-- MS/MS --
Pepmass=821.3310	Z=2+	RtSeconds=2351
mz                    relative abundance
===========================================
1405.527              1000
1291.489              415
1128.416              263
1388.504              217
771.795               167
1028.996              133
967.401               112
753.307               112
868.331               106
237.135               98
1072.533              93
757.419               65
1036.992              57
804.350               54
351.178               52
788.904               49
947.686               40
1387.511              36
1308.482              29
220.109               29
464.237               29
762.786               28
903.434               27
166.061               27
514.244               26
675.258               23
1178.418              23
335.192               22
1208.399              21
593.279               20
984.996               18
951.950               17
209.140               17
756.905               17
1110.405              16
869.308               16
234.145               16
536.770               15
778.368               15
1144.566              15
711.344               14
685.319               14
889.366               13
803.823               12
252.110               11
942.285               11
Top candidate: no reliable match

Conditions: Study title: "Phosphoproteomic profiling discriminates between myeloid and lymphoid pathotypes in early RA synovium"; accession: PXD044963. The sample was sourced from Homo sapiens. Recorded for this sample: material: synovial tissue biopsy; clinical group: rheumatoid arthritis, myeloid pathotype; treatment: none (treatment-naive); extract: total proteome. Digested with trypsin. What were the spectra measured on? Q Exactive.